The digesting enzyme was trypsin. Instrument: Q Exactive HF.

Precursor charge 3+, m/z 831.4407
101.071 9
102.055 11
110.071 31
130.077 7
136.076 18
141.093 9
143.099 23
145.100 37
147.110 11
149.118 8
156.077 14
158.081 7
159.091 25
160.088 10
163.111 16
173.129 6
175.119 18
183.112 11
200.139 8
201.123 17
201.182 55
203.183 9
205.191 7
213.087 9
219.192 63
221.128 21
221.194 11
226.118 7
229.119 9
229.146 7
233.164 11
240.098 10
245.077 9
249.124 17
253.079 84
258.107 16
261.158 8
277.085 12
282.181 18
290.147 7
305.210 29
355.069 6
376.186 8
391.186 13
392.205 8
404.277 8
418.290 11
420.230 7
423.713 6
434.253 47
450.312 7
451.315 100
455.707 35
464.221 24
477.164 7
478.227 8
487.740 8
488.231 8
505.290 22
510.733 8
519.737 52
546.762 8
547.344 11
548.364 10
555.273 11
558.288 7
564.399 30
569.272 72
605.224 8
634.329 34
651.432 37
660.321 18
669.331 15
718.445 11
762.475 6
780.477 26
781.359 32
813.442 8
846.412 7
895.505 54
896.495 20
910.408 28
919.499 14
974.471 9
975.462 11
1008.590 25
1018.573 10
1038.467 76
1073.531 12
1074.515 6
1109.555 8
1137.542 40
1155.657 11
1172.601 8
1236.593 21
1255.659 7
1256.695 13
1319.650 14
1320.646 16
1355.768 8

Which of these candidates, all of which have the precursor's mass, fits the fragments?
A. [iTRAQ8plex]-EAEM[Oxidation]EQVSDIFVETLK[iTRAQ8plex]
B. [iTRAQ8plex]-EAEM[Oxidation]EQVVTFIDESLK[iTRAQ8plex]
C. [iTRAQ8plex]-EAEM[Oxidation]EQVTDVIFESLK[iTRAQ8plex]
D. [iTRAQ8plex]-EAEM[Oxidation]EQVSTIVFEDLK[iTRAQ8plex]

B
b and y ions matched: 10 for A, 17 for B, 12 for C and 10 for D.

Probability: 0.99
Peak assignments: 101.071 -> immonium Q | 102.055 -> immonium E | 305.210 -> tag ion | 376.186 -> int. FID | 434.253 -> b(1) | 451.315 -> y(1) | 477.164 -> int. AEM[Oxidation]E | 505.290 -> b(2) | 564.399 -> y(2) | 634.329 -> b(3) | 651.432 -> y(3) | 762.475 -> y(4)-18 | 780.477 -> y(4) | 781.359 -> b(4) | 846.412 -> b(5)-64 | 895.505 -> y(5) | 910.408 -> b(5) | 974.471 -> b(6)-64 | 1008.590 -> y(6) | 1038.467 -> b(6) | 1073.531 -> b(7)-64 | 1137.542 -> b(7) | 1155.657 -> y(7) | 1172.601 -> b(8)-64 | 1236.593 -> b(8) | 1256.695 -> y(8) | 1319.650 -> b(9)-18 | 1320.646 -> b(9)-17 | 1355.768 -> y(9)